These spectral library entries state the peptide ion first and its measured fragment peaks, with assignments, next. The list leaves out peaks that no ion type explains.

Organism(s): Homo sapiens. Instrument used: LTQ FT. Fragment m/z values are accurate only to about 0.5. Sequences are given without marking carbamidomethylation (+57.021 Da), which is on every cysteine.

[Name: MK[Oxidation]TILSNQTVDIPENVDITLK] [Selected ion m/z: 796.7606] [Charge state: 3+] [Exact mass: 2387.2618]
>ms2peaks
(361.26 48) "y3"
(515.02 411) "y9++"
(603.42 31) "b5"
(624.77 175) "b11++"
(672.11 463) "b12-H2O++ or b6-H2O"
(680.84 361) "b12++"
(690.41 43) "b6"
(932.44 55) "b8"
(1014.83 99) "b18++"
(1028.49 1000) "y9"
(1029.54 402) "y9 iso1"
(1033.47 29) "b9"
(1132.50 55) "b10"
(1141.65 51) "y10"
(1256.66 203) "y11"
(1257.62 102) "y11 iso1"
(1355.63 35) "y12"
(1360.58 168) "b12"
(1361.74 27) "b12 iso1"
Estimated confidence: 99%